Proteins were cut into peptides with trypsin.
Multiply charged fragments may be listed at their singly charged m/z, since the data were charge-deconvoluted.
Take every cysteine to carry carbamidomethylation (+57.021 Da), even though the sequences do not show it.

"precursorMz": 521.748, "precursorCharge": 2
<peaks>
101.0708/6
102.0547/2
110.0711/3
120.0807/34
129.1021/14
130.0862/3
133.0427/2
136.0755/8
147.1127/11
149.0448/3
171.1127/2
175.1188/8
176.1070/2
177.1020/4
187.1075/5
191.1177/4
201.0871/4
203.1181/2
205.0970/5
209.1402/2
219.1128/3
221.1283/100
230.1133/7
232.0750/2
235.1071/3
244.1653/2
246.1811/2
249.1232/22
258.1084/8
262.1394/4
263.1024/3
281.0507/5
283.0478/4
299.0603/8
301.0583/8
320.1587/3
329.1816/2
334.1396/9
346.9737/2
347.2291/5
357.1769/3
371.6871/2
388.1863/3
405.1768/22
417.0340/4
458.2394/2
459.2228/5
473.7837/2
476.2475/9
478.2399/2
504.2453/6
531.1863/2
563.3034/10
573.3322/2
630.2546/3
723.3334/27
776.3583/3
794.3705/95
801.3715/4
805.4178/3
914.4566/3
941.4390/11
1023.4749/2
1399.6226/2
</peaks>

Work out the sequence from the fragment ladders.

In neutral form, the 2+ precursor at m/z 521.748 has a mass of 1041.481 Da.

Series: y; read from: C-terminus; start: water plus a proton (19.018):
y1 147.1127: +128.0949 = K
y2 246.1811: +99.0684 = V
y3 347.2291: +101.0480 = T
y5 563.3034: +216.0743 = possibly D + T, or E + S (order not shown)
y6 723.3334: +160.0300 = C(+57.02)
y7 794.3705: +71.0371 = A
y8 941.4390: +147.0685 = F
Delta (MH+ - last y): 101.05 = T

From a start of one proton (1.007), the b ions read from the N-terminal end:
b2 249.1232: +248.1159 = possibly F + T (order not shown)
b3 320.1587: +71.0355 = A

Result: TFAC<gap 216.0743>TVK, incomplete where a mass is shown.

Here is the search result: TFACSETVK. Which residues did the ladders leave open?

216.0743 = SE (calculated 216.075)
Whole peptide: calculated 1041.480 Da, measured 1041.481.

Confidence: firm, 99%
Explained peaks: [(147.1127, "y1"), (246.1811, "y2"), (347.2291, "y3"), (563.3034, "y5"), (723.3334, "y6"), (794.3705, "y7"), (941.4390, "y8"), (249.1232, "b2"), (320.1587, "b3"), (129.1021, "y1-H2O"), (130.0862, "y1-NH3"), (776.3583, "y7-H2O"), (221.1283, "a2"), (191.1177, "FA-CO internal"), (219.1128, "FA internal"), (232.0750, "AC internal"), (102.0547, "immonium E"), (120.0807, "immonium F"), (133.0427, "immonium C(cam)")]